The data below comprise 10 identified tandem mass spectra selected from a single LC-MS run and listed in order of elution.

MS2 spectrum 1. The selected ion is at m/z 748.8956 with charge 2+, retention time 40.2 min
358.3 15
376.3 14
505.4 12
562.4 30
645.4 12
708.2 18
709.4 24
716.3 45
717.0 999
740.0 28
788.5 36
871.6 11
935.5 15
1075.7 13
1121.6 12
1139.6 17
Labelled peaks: [(376.3, "y1"), (709.4, "b4"), (935.5, "b6"), (740.0, "precursor-H2O++")]
Peptide call: [+229.1629]-QFGM[+15.9949]PEGEK[+229.1629]
How sure: probable, 90%
Not ruled out: none
Calculated mass: 1495.7747 Da; Cleavages seen: 3 of 8; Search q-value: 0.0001; Order not fixed by the main ion series: Q1-M4, P5-E6, G7-E8

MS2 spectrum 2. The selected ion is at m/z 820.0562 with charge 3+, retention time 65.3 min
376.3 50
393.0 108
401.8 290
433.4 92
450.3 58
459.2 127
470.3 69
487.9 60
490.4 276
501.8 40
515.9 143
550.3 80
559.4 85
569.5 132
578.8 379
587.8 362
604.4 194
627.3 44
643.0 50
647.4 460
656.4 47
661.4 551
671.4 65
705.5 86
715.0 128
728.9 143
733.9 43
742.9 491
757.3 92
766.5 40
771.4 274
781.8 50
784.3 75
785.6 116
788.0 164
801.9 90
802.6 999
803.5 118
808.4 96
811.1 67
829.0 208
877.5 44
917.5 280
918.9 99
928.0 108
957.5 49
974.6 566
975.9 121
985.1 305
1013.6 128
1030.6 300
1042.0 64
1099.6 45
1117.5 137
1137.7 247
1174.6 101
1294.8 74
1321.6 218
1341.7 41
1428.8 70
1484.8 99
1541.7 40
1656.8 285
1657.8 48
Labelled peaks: [(376.3, "y1"), (433.4, "y2"), (490.4, "y3"), (604.4, "y4"), (705.5, "y5"), (802.6, "y6"), (401.8, "y6++"), (917.5, "y7"), (974.6, "y8"), (487.9, "y8++"), (1137.7, "y9"), (569.5, "y9++"), (643.0, "y10++"), (1341.7, "y11"), (671.4, "y11++"), (1428.8, "y12"), (715.0, "y12++"), (656.4, "b3"), (757.3, "b4"), (1030.6, "b6"), (515.9, "b6++"), (1117.5, "b7"), (559.4, "b7++"), (1174.6, "b8"), (587.8, "b8++"), (1321.6, "b9"), (661.4, "b9++"), (1484.8, "b10"), (742.9, "b10++"), (1541.7, "b11"), (1656.8, "b12"), (829.0, "b12++"), (877.5, "b13++"), (928.0, "b14++"), (985.1, "b15++"), (1013.6, "b16++"), (1042.0, "b17++"), (785.6, "y6-NH3"), (1099.6, "b7-H2O"), (733.9, "b10-H2O++"), (918.9, "b14-H2O++"), (975.9, "b15-H2O++"), (459.2, "b5++ or y7++"), (771.4, "b11++ or y13++"), (803.5, "y6 isotope"), (1657.8, "b12 isotope")]
Peptide call: [+229.1629]-HC[+57.0215]ETC[+57.0215]ISGFYGDPTNGGK[+229.1629]
How sure: confident, 99%
Not ruled out: none
Calculated mass: 2457.1459 Da; Cleavages seen: 14 of 17; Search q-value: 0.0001; Order not fixed by the main ion series: H1-E3, C5-I6

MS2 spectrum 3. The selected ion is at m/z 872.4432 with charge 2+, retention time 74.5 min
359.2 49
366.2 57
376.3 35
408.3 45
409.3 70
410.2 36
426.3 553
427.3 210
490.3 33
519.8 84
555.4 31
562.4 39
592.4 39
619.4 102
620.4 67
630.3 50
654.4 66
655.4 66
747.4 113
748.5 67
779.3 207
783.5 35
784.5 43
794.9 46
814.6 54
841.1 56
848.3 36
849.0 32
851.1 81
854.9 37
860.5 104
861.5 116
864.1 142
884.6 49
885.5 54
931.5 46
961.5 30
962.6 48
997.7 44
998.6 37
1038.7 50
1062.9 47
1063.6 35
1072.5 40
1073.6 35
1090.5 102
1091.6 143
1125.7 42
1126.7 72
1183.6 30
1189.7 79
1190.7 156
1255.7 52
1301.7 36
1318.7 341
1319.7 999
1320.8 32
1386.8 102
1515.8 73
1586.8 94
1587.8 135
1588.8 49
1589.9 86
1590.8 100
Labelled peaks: [(426.3, "y4"), (555.4, "y5"), (654.4, "y6"), (783.5, "y7"), (884.6, "y8"), (997.7, "y9"), (1125.7, "y10"), (359.2, "b1"), (490.3, "b2"), (619.4, "b3"), (747.4, "b4"), (860.5, "b5"), (961.5, "b6"), (1090.5, "b7"), (1189.7, "b8"), (1318.7, "b9"), (408.3, "y4-H2O"), (409.3, "y4-NH3"), (1072.5, "b7-H2O"), (1301.7, "b9-NH3"), (427.3, "y4 isotope"), (748.5, "b4 isotope")]
Peptide call: [+229.1629]-EMEQITEVEPPGR
How sure: confident, 99%
Not ruled out: none
Calculated mass: 1742.8712 Da; Cleavages seen: 9 of 12; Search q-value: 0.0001; Order not fixed by the main ion series: P10-R13

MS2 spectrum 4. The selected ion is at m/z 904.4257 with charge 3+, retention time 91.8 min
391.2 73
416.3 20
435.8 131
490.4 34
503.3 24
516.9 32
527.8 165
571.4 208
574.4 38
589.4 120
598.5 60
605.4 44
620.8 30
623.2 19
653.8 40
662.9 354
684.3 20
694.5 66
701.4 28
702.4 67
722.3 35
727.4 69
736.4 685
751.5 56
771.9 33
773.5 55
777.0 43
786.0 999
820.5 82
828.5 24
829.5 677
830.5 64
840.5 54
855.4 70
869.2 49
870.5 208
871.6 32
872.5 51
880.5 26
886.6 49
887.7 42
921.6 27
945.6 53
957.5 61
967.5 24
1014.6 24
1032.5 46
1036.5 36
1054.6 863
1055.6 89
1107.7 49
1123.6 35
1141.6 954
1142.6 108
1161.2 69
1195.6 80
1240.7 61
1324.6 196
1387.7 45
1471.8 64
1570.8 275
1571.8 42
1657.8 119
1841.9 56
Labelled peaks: [(391.2, "y3"), (490.4, "y4"), (605.4, "y5"), (773.5, "y7"), (870.5, "y8"), (435.8, "y8++"), (957.5, "y9"), (1054.6, "y10"), (527.8, "y10++"), (1141.6, "y11"), (571.4, "y11++"), (1240.7, "y12"), (620.8, "y12++"), (1387.7, "y13"), (694.5, "y13++"), (840.5, "y15++"), (416.3, "b2"), (503.3, "b3"), (574.4, "b4"), (702.4, "b5"), (945.6, "b7"), (1032.5, "b8"), (1195.6, "b9"), (1324.6, "b10"), (662.9, "b10++"), (1471.8, "b11"), (736.4, "b11++"), (1570.8, "b12"), (786.0, "b12++"), (1657.8, "b13"), (829.5, "b13++"), (1841.9, "b15"), (921.6, "b15++"), (1161.2, "b20++"), (1036.5, "y10-H2O"), (1123.6, "y11-H2O"), (684.3, "b5-H2O"), (1014.6, "b8-H2O"), (727.4, "b11-H2O++"), (777.0, "b12-H2O++"), (820.5, "b13-H2O++"), (871.6, "y8 isotope"), (1055.6, "y10 isotope"), (1142.6, "y11 isotope"), (1571.8, "b12 isotope")]
Peptide call: [+229.1629]-DASAQQDSYEFVSPSPPADVSER
How sure: confident, 99%
Not ruled out: none
Calculated mass: 2710.2561 Da; Cleavages seen: 17 of 22; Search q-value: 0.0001; Order not fixed by the main ion series: D1-A2, Q6-D7, P17-A18, S21-R23

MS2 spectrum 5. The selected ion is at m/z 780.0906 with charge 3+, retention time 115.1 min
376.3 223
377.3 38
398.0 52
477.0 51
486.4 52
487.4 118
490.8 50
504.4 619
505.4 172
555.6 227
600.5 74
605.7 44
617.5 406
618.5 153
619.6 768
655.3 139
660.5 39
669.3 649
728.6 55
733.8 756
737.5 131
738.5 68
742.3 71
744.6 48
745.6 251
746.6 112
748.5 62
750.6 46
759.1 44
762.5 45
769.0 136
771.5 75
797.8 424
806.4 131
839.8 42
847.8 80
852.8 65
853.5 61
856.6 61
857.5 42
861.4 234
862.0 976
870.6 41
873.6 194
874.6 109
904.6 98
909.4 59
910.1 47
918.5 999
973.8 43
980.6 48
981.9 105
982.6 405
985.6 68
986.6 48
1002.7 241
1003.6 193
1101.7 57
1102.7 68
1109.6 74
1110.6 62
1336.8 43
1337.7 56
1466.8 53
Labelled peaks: [(376.3, "y1"), (504.4, "y2"), (617.5, "y3"), (745.6, "y4"), (873.6, "y5"), (1002.7, "y6"), (1101.7, "y7"), (737.5, "b4"), (980.6, "b6"), (490.8, "b6++"), (1109.6, "b7"), (555.6, "b7++"), (619.6, "b8++"), (1336.8, "b9"), (669.3, "b9++"), (733.8, "b10++"), (797.8, "b11++"), (918.5, "b13++"), (486.4, "y2-H2O"), (487.4, "y2-NH3"), (728.6, "y4-NH3"), (856.6, "y5-NH3"), (985.6, "y6-NH3"), (981.9, "b14++ or y14-H2O++"), (377.3, "y1 isotope"), (505.4, "y2 isotope"), (618.5, "y3 isotope"), (738.5, "b4 isotope"), (746.6, "y4 isotope"), (857.5, "y5-NH3 isotope"), (874.6, "y5 isotope"), (986.6, "y6-NH3 isotope"), (1003.6, "y6 isotope"), (1110.6, "b7 isotope")]
Peptide call: [+229.1629]-QLEHGWEQVEQQIQK[+229.1629]
How sure: confident, 99%
Not ruled out: none
Calculated mass: 2337.2483 Da; Cleavages seen: 10 of 14; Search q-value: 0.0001; Order not fixed by the main ion series: Q1-H4, G5-W6

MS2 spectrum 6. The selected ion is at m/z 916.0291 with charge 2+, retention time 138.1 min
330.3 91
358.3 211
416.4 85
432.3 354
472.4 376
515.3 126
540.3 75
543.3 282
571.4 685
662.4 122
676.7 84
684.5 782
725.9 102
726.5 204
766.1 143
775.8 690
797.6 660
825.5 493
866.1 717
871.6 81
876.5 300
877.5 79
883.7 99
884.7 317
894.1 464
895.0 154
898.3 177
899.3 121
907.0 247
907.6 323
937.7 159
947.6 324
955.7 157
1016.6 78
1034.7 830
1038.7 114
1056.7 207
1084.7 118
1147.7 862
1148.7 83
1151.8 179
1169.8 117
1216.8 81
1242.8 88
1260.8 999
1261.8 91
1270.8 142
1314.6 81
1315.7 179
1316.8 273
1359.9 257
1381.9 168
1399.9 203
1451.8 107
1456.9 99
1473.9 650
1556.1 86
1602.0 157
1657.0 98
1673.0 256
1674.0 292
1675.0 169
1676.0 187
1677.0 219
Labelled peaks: [(432.3, "y4"), (662.4, "y6"), (876.5, "y8"), (947.6, "y9"), (1034.7, "y10"), (1147.7, "y11"), (1260.8, "y12"), (1359.9, "y13"), (1473.9, "y14"), (358.3, "b1"), (472.4, "b2"), (571.4, "b3"), (684.5, "b4"), (797.6, "b5"), (884.7, "b6"), (955.7, "b7"), (1056.7, "b8"), (1169.8, "b9"), (1270.8, "b10"), (1399.9, "b11"), (1456.9, "b12"), (1556.1, "b13"), (1657.0, "b14"), (1016.6, "y10-H2O"), (937.7, "b7-H2O"), (1038.7, "b8-H2O"), (1151.8, "b9-H2O"), (1381.9, "b11-H2O"), (330.3, "a1"), (543.3, "y5-H2O or a3"), (1242.8, "y12-H2O or a10"), (907.0, "precursor-H2O++"), (877.5, "y8 isotope"), (1148.7, "y11 isotope"), (1261.8, "y12 isotope")]
Peptide call: [+229.1629]-QNVLLSATLTEGVTR
How sure: confident, 99%
Not ruled out: none
Calculated mass: 1830.0414 Da; Cleavages seen: 14 of 14; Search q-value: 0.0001; Order not fixed by the main ion series: none

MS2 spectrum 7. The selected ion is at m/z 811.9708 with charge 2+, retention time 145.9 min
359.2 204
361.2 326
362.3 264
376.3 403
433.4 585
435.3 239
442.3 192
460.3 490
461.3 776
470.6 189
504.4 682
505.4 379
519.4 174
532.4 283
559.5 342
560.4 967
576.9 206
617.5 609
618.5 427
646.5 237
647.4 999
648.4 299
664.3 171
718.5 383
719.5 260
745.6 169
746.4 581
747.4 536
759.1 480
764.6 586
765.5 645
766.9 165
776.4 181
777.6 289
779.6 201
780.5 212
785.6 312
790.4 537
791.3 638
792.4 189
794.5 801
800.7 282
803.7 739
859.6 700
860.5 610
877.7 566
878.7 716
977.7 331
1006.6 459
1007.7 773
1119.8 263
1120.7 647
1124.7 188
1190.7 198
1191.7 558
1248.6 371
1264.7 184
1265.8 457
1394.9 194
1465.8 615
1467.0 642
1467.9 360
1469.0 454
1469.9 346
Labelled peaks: [(376.3, "y1"), (433.4, "y2"), (504.4, "y3"), (617.5, "y4"), (764.6, "y5"), (877.7, "y6"), (1264.7, "y9"), (359.2, "b1"), (519.4, "b2"), (647.4, "b3"), (746.4, "b4"), (859.6, "b5"), (1006.6, "b6"), (1119.8, "b7"), (1190.7, "b8"), (718.5, "a4"), (648.4, "b3 isotope")]
Peptide call: [+229.1629]-EC[+57.0215]QVLFLAGK[+229.1629]
How sure: confident, 99%
Not ruled out: none
Calculated mass: 1621.9267 Da; Cleavages seen: 9 of 9; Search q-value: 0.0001; Order not fixed by the main ion series: none

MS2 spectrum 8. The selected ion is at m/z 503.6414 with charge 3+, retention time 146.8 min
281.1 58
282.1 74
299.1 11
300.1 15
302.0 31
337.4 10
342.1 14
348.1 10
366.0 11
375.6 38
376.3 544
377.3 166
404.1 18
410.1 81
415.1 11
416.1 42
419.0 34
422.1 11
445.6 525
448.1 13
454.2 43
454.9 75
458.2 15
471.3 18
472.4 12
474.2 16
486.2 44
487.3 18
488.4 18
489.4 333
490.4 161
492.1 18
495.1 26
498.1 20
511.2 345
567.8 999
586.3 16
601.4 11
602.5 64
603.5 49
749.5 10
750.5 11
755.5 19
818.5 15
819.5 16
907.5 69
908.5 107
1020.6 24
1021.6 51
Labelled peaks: [(376.3, "y1"), (489.4, "y2"), (602.5, "y3"), (302.0, "y3++"), (419.0, "b6++"), (907.5, "b7"), (454.2, "b7++"), (1020.6, "b8"), (511.2, "b8++"), (567.8, "b9++"), (410.1, "b6-H2O++"), (445.6, "b7-H2O++"), (377.3, "y1 isotope")]
Peptide call: [+229.1629]-DGLAYSALLK[+229.1629]
How sure: confident, 99%
Not ruled out: none
Calculated mass: 1507.9016 Da; Cleavages seen: 4 of 9; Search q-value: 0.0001; Order not fixed by the main ion series: D1-S6

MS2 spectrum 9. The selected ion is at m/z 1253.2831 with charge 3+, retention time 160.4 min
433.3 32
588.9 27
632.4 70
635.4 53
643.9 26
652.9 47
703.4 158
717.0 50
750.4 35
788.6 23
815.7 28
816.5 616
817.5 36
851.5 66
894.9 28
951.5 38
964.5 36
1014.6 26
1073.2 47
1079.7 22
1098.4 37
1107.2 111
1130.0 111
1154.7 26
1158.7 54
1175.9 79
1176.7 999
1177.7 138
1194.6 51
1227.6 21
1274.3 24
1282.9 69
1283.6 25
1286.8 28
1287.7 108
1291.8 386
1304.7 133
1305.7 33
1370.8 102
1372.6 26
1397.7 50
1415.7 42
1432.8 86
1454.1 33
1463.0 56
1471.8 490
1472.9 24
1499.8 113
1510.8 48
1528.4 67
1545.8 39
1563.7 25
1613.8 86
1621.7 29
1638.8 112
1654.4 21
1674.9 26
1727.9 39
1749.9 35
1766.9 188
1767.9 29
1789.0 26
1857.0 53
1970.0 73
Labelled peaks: [(433.3, "y2"), (635.4, "y4"), (750.4, "y5"), (851.5, "y6"), (964.5, "y7"), (1079.7, "y8"), (1176.7, "y9"), (588.9, "y9++"), (1304.7, "y10"), (652.9, "y10++"), (1432.8, "y11"), (717.0, "y11++"), (1545.8, "y12"), (1674.9, "y13"), (1789.0, "y14"), (951.5, "y15++"), (1073.2, "y17++"), (1130.0, "y18++"), (1194.6, "y19++"), (1471.8, "y24++"), (1528.4, "y25++"), (632.4, "b4"), (703.4, "b5"), (816.5, "b6"), (1014.6, "b8"), (1370.8, "b11"), (1499.8, "b12"), (1613.8, "b13"), (1727.9, "b14"), (1857.0, "b15"), (1970.0, "b16"), (1107.2, "b18++"), (1227.6, "b20++"), (1291.8, "b21++"), (1397.7, "b23++"), (1158.7, "y9-H2O"), (1286.8, "y10-H2O"), (1287.7, "y10-NH3"), (1415.7, "y11-NH3"), (1154.7, "b19-H2O++"), (1654.4, "b28-H2O++"), (817.5, "b6 isotope"), (1177.7, "y9 isotope"), (1305.7, "y10 isotope")]
Peptide call: [+229.1629]-DASEALPTDQLENNELNELQQPDLTDSDGK[+229.1629]
How sure: confident, 99%
Not ruled out: none
Calculated mass: 3756.8219 Da; Cleavages seen: 21 of 29; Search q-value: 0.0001; Order not fixed by the main ion series: D1-E4, P7-T8, D9-L11, S27-D28, G29-K30

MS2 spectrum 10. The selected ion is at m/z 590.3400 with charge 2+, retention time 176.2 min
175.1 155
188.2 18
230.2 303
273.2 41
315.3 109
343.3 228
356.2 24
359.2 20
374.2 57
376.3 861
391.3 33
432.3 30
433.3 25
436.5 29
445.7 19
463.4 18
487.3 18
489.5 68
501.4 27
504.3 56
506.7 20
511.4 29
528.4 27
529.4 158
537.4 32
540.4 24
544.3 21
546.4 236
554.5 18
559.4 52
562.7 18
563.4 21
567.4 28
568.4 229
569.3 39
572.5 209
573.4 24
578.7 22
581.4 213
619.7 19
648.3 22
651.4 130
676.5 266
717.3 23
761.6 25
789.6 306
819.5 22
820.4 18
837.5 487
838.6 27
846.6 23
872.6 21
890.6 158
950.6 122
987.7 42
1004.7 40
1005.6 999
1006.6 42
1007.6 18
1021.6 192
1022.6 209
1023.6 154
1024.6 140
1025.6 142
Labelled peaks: [(175.1, "y1"), (391.3, "y3"), (504.3, "y4"), (651.4, "y5"), (837.5, "y6"), (343.3, "b1"), (529.4, "b2"), (676.5, "b3"), (789.6, "b4"), (890.6, "b5"), (1005.6, "b6"), (273.2, "y2-NH3"), (374.2, "y3-NH3"), (487.3, "y4-NH3"), (819.5, "y6-H2O"), (511.4, "b2-H2O"), (872.6, "b5-H2O"), (987.7, "b6-H2O"), (315.3, "a1"), (501.4, "a2"), (761.6, "a4"), (581.4, "precursor-H2O++"), (838.6, "y6 isotope"), (1006.6, "b6 isotope")]
Peptide call: [+229.1629]-LWFLTDR
How sure: confident, 99%
Not ruled out: none
Calculated mass: 1178.6651 Da; Cleavages seen: 6 of 6; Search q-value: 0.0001; Order not fixed by the main ion series: none

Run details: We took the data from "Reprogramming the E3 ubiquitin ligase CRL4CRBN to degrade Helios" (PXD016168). The sample was sourced from Homo sapiens. The study develops small-molecule molecular glues that reprogram the CRL4-CRBN E3 ligase to degrade the Treg transcription factor Helios. Global proteomics in Jurkat cells treated with DMSO (triplicate) or 1 µM of compound ALV1 or ALV2 for 4 hours assesses degradation selectivity, with all conditions multiplexed in one TMT 11-plex pool analysed as 24 fractions. The protease used was trypsin. Instrument: Orbitrap Fusion Lumos, CID. Fragments were measured at unit resolution, so match them within 0.5 m/z.